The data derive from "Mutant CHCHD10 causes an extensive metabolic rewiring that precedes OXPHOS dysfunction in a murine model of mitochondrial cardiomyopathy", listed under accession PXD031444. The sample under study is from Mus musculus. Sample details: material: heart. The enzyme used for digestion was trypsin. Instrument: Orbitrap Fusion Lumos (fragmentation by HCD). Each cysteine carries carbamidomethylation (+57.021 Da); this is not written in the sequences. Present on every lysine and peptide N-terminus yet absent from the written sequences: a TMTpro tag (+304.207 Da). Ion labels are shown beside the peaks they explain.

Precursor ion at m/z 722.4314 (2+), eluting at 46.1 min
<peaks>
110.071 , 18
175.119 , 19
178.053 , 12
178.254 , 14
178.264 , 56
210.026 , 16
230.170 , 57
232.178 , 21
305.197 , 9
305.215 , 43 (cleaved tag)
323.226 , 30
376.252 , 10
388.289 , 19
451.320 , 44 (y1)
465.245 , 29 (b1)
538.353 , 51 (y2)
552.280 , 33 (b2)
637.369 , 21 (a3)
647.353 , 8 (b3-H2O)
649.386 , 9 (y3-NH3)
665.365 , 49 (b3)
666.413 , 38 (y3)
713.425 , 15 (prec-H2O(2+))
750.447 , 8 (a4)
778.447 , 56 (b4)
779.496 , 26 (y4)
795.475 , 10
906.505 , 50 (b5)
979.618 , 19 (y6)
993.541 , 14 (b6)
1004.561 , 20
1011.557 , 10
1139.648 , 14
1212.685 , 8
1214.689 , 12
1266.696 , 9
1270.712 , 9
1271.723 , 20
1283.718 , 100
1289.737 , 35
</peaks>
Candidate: CSLLQSK [confident, 99%]
Modified residues: only the fixed ones | Calculated monoisotopic mass: 1442.8412 Da | Error: +4.9 ppm | Cleavages seen: 6 of 6 | Protein: Supervillin (Svil, Q8K4L3) | Species: Mus musculus | Stretches of unproven order: none